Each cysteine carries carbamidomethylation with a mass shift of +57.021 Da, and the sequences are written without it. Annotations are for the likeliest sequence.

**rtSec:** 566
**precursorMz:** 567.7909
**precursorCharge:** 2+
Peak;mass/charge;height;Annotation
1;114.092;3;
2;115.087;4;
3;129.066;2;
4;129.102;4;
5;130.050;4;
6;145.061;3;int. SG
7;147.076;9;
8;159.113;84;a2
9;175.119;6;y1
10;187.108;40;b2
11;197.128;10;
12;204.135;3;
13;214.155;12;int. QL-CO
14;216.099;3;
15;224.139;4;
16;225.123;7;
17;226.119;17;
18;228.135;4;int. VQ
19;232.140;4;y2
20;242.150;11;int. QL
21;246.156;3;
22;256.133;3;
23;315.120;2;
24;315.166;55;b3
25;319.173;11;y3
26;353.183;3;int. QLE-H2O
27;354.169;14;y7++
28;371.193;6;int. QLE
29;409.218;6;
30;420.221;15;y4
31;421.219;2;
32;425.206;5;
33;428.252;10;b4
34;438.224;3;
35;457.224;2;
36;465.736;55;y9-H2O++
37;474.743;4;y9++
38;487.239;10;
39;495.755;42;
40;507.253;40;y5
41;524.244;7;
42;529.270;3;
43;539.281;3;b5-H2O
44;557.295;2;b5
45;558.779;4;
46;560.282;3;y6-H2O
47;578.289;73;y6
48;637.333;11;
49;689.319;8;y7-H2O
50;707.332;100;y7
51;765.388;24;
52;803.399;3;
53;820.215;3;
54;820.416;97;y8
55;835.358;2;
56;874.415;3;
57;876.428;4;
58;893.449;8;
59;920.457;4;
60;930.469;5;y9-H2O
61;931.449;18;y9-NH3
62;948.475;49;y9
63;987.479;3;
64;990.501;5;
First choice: SVQLEASTSGR
Reliability: almost certain
Modifications: none | Calculated monoisotopic mass: 1133.5677 Da | Error: -0.4 ppm | Neutral mass: 1133.567 Da

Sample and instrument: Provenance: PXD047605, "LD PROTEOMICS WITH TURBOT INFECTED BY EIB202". The sample was prepared from Scophthalmus maximus. Sample conditions: material: liver lipid droplets; time: 48 hours post-injection; treatment: PBS injection (control). Cleaved with trypsin. The instrument in this experiment was Q Exactive HF; ions were fragmented by HCD.